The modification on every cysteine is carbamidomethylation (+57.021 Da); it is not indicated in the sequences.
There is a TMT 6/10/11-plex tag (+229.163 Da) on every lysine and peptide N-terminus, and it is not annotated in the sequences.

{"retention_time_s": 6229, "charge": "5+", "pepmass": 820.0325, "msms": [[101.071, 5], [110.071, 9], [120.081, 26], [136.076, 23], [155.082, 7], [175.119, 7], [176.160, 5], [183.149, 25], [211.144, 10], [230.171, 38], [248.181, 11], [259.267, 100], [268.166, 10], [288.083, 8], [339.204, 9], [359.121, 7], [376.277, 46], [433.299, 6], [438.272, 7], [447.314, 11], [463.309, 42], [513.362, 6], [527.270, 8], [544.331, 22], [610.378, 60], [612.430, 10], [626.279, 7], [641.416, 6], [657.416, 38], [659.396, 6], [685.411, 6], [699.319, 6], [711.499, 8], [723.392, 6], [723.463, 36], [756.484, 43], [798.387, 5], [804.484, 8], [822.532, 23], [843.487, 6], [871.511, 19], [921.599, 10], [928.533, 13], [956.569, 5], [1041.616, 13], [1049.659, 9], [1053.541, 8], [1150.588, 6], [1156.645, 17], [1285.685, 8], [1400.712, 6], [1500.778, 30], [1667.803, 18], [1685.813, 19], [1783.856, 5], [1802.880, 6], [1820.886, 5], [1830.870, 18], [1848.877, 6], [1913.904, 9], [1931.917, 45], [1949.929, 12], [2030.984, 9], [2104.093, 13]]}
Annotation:
mz,ion
376.28,y1
463.31,y2
610.38,y3
723.46,y4
822.53,y5
921.60,y6
1049.66,y8
544.33,b3
657.42,b4
756.48,b5
871.51,b6
928.53,b7
1041.62,b8
1156.65,b9
1285.69,b10
1400.71,b11
155.08,internal GP
183.15,internal PI-CO
211.14,internal PI
268.17,internal GPI
339.20,internal PIGA
438.27,internal PIGAV
101.07,imm. Q
120.08,imm. F
136.08,imm. Y
230.17,whole tag
Peptide call: SVQLVN(+0.98)GIDEDM(+15.99)NSYTVGPIVANGDPIGAVVIFSK isolated at M+2 0.90
Modified residues: deamidation on N6 and oxidation on M12
Molecular formula: C176[13C]8H295N41[15N]2O59S
Species: Bacillus subtilis
Measured neutral mass: 4095.126 Da (M+2 peak)
Stretches of unproven order: S1-Q3, M12-I27, G28-A29

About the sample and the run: Origin (species): Bacillus subtilis PY79. The sample: strain: PY79; material: mature spores; extract: high pH reversed-phase peptide fraction; fraction: 4. Proteolysis was carried out with trypsin. Mass spectrometer: Orbitrap Fusion.